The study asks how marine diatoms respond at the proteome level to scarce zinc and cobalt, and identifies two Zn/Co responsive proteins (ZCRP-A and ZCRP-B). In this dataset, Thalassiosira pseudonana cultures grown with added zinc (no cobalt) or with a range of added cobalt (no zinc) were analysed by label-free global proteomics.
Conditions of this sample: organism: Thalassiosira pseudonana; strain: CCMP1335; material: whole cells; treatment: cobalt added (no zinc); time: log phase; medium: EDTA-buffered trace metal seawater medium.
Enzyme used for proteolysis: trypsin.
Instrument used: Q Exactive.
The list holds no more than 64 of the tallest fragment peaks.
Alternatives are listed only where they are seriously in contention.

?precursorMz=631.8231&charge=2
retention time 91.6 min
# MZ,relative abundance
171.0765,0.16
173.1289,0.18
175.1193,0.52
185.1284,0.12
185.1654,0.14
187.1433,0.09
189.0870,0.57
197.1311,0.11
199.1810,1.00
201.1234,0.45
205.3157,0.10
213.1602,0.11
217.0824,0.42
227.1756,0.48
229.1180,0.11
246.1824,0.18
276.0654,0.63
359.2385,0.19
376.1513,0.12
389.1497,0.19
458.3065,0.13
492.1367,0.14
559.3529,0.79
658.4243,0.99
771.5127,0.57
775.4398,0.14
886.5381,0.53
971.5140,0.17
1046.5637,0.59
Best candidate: SEC[Carbamidomethyl]DIVTVAIR (prob. 0.99)
Matched intensity: 74%
Bonds covered: 8 of 10
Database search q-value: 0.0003
Matched peaks:
658.4243 → y6
559.3529 → y5
276.0654 → internal-C[Carbamidomethyl]D
1046.5637 → y9
189.0870 → a2
771.5127 → y7
886.5381 → y8
175.1193 → y1
201.1234 → internal-VT
217.0824 → b2
359.2385 → y3
389.1497 → internal-C[Carbamidomethyl]DI
173.1289 → internal-VT-CO
185.1654 → internal-IV-CO
492.1367 → b4
458.3065 → y4
185.1284 → internal-AI
229.1180 → internal-DI
213.1602 → internal-IV